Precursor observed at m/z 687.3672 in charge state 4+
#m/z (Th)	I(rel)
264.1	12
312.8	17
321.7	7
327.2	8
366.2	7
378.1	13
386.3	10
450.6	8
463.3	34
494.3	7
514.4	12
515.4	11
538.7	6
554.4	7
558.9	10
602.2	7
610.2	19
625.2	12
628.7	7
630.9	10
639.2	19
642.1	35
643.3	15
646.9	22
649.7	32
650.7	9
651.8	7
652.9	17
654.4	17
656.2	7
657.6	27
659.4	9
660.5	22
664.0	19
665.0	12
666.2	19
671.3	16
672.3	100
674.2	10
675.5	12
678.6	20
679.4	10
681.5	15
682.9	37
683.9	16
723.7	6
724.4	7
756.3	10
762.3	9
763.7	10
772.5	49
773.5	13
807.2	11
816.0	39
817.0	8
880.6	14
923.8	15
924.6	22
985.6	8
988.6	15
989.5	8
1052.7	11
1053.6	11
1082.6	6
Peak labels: 366.2 -> y3, 463.3 -> y4, 1052.7 -> y9, 674.2 -> y11++, 772.5 -> y13++, 816.0 -> y14++, 880.6 -> y15++, 988.6 -> y17++, 264.1 -> b2, 378.1 -> b3, 514.4 -> b4, 321.7 -> b5++, 386.3 -> b6++, 494.3 -> b8++, 558.9 -> b9++, 602.2 -> b10++, 762.3 -> b19+++, 642.1 -> b11-H2O++ or b5, 682.9 -> p-H2O++++
Peptide: R(+10)PNK(+8)QEESESPVER(+10)PLK(+8)ENPPNK(+8), 0.99
PTMs: a heavy SILAC label on R1, a heavy SILAC label on K4, a heavy SILAC label on R14, a heavy SILAC label on K17 and a heavy SILAC label on K23 | Calculated monoisotopic mass: 2745.4375 Da | Intensity explained: 33% | Cleavages seen: 12 of 22 | Source protein: SRSF protein kinase 1 (SRPK1, Q96SB4) | Species: Homo sapiens | Observed mass: 2745.440 Da | Residues whose order the peaks leave open: R1-P2, E7-S8, P11-V12, E13-R14, P15-N19, P21-K23

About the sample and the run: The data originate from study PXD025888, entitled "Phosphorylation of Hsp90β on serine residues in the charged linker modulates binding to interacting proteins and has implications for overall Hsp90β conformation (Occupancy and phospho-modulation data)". Sample origin: Homo sapiens. Instrument used: Orbitrap Fusion. Fragments were measured at unit resolution, so match them within 0.5 m/z.